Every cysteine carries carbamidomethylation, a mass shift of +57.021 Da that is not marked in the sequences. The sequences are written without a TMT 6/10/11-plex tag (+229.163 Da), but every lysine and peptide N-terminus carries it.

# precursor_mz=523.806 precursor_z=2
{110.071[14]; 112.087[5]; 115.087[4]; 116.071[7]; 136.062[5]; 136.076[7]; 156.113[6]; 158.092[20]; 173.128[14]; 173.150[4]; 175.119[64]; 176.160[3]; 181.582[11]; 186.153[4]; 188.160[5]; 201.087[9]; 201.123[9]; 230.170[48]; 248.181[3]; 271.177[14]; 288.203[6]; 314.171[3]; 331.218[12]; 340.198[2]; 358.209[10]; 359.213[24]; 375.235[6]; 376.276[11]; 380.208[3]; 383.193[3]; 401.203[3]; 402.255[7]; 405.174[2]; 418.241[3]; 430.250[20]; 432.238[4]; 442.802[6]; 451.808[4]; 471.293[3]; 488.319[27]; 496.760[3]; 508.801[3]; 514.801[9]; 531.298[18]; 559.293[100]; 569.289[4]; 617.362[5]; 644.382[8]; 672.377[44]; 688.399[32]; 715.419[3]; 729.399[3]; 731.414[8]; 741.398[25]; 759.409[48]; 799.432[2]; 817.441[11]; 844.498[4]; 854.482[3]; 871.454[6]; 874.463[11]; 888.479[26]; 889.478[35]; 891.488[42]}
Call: EAEISLR (confidence 0.99)
Formula: C42[13C]4H80N11[15N]O15
Monoisotopic mass: 1045.5971 Da
Bond coverage: 6 of 6
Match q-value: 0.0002
From protein: Receptor for activated c kinase (PF3D7_0826700, Q8IBA0)
Neutral mass: 1045.597 Da
Interpreted peaks:
y(1)	175.119
y(2)	288.203
y(3)	375.235
y(4)	488.319
y(5)	617.362
y(6)	688.399
b(1)	359.213
b(2)	430.250
b(3)	559.293
b(4)	672.377
b(5)	759.409
y(1)-17	158.092
y(2)-17	271.177
y(3)-17	358.209
y(4)-17	471.293
b(5)-18	741.398
b(6)-18	854.482
a(1)	331.218
a(2)	402.255
a(3)	531.298
a(4)	644.382
a(5)	731.414
parent-18(2+)	514.801
internal-IS-28	173.128
internal-AE	201.087
internal-IS	201.123
internal-AEI	314.171
internal-AEIS	401.203
imm. R-17	112.087
cleaved tag	230.170

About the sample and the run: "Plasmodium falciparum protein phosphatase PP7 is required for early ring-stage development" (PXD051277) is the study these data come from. Sample from Plasmodium falciparum 3D7. Sample details: strain: 3D7 DiCre PP7-HA:loxP; material: schizonts (saponin-lysed parasite pellet); medium: RPMI 1640 with Albumax II in human erythrocytes; extract: SMOAC phosphopeptide enrichment, basic reversed-phase fractionation; tmt channels: vehicle (DMSO) vs rapamycin-induced PP7 disruption, 5 each; fraction: fraction 4. Digestion protease: trypsin. Note that the data were acquired on Orbitrap Eclipse with HCD fragmentation.